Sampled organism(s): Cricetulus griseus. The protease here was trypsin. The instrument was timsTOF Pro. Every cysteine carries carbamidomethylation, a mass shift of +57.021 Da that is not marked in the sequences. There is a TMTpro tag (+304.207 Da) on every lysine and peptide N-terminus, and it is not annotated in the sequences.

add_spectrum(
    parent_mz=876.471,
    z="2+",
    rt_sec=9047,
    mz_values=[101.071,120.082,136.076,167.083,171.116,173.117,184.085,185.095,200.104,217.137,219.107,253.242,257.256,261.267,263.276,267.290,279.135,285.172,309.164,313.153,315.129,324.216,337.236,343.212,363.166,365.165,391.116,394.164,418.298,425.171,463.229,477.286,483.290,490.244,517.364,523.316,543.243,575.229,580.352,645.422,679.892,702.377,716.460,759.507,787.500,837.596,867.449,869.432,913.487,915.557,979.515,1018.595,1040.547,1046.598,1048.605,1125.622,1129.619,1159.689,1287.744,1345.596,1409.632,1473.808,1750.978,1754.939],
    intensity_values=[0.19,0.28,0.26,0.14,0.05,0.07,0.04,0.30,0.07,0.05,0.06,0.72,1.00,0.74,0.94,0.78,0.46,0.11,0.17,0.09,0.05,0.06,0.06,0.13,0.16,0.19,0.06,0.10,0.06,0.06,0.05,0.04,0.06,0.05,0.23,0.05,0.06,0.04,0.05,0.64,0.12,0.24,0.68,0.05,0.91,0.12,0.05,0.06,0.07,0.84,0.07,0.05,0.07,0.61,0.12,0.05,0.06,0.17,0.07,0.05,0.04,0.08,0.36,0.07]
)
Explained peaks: y2+ +PY (279.135) | y3+ +D (394.164) | b1+ +L (418.298) | b2+ +V (517.364) | b3+ +Q (645.422) | b4+ +A (716.460) | b5+ +A (787.500) | b6+ +Q (915.557) | b7+ +M (1046.598) | b8+ +L (1159.689) | b9+ +Q (1287.744) | b11+ +AD (1473.808) | a5+ (759.507) | precursor-H2O++ (867.449) | QAD internal (315.129) | imm. Q (101.071) | imm. Y (136.076)
Possible identities:
1) LVQAAQMLQADPY 99%
Molecular formula: C72[13C]7H127N17[15N]2O23S; Theoretical neutral mass: 1750.9248 Da; Matched intensity: 40%; Bonds covered: 11 of 12; Precursor neutral mass: 1750.927 Da; Peptide ends: one end was not made by the enzyme; Residues the ladder does not order: P12-Y13